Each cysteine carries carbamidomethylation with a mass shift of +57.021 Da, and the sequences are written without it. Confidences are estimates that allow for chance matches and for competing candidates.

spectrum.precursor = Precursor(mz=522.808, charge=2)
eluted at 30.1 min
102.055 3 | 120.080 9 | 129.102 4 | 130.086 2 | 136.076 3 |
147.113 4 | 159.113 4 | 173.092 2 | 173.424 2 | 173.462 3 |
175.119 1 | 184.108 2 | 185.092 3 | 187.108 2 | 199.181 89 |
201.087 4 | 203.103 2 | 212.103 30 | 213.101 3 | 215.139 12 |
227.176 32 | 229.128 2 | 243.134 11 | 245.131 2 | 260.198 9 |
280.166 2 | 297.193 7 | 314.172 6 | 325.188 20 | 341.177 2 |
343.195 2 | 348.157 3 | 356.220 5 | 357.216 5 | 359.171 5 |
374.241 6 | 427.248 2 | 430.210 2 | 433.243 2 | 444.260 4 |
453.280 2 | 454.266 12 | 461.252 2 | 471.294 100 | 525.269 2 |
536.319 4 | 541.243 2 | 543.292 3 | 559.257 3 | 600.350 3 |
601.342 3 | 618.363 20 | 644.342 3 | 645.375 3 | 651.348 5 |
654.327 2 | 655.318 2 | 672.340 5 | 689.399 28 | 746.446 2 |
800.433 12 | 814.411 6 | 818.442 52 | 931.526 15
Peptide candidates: {"ILEAFPNIK": 0.99}
Theoretical neutral mass: 1043.6015 Da | Intensity explained: 84% | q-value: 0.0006 | Taxon: Fusobacterium nucleatum | Observed mass: 1043.601 Da
Fragment annotation: 102.055 -> imm E, 120.080 -> imm F, 129.102 -> y1-18, 130.086 -> y1-17, 147.113 -> y1, 173.092 -> int(EA-28), 184.108 -> int(PN-28), 199.181 -> a2, 201.087 -> int(EA), 212.103 -> int(PN), 215.139 -> int(LE-28), 227.176 -> b2, 243.134 -> int(LE), 245.131 -> int(FP), 260.198 -> y2, 314.172 -> int(LEA), 325.188 -> int(PNI), 348.157 -> int(EAF), 356.220 -> b3, 357.216 -> y3-17, 359.171 -> int(FPN), 374.241 -> y3, 430.210 -> int(AFPN), 453.280 -> y4-18, 454.266 -> y4-17, 471.294 -> y4, 618.363 -> y5, 689.399 -> y6, 800.433 -> y7-18, 818.442 -> y7, 931.526 -> y8

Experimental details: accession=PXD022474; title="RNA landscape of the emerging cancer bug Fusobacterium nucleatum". This one is from Fusobacterium nucleatum subsp. nucleatum ATCC 23726. Conditions of this sample: strain: ATCC 23726. The protease used was trypsin. Peptides were fragmented with HCD and the spectra were recorded on Orbitrap Fusion.